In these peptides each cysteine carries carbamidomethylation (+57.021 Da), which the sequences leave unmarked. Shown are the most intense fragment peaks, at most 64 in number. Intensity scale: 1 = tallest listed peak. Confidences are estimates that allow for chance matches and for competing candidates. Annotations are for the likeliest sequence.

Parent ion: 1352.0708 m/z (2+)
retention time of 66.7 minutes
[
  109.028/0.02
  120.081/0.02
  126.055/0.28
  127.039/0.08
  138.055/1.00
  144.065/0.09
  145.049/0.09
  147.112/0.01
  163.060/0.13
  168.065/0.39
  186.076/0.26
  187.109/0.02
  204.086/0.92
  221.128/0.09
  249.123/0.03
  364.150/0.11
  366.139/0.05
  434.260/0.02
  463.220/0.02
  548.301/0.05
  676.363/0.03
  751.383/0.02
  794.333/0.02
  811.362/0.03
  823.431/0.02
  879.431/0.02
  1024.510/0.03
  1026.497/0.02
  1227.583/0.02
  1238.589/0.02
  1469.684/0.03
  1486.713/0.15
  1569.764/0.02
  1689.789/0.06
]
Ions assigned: 147.112: y(1)+ +K; 434.260: y(4)+ +SSI; 548.301: y(5)+ +N; 676.363: y(6)+ +Q; 823.431: y(7)+ +F; 1024.510: y(9)+ +SN; 1238.589: y(11)+ +DV; 249.123: b(2)+ +TF; 364.150: b(3)+ +D; 463.220: b(4)+ +V; 811.362: b(7)+ +SNF; 794.333: b(7)-NH3+; 221.128: a(2)+; 138.055: HexNAc fragment oxonium; 144.065: HexNAc fragment oxonium; 168.065: HexNAc-2H2O oxonium; 186.076: HexNAc-H2O oxonium; 204.086: HexNAc oxonium; 366.139: HexHexNAc oxonium; 1486.713: Y0+; 1689.789: Y1+; 187.109: int(VS); 120.081: immonium F
Candidate peptides:
1. TFDVSNFQN(HexNAc2Hex5)SSIK [90%]
Monoisotopic mass: 2702.1328 Da | Precursor mass error: -2.1 ppm | Intensity explained: 83% | Bond coverage: 8 of 12 | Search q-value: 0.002 | Organism: Mus musculus | Measured neutral mass: 2702.127 Da

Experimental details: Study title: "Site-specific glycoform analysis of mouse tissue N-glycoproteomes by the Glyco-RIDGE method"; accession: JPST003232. Sample: Mus musculus. Tissue proteins digested, glycopeptides enriched and desialylated (sialidase), optionally fractionated on ODS; analysed on monolithic column nanoLC with LTQ Orbitrap Velos, data-dependent HCD. The sample: material: testis. Digestion: trypsin. MS/MS acquired on LTQ Orbitrap Velos.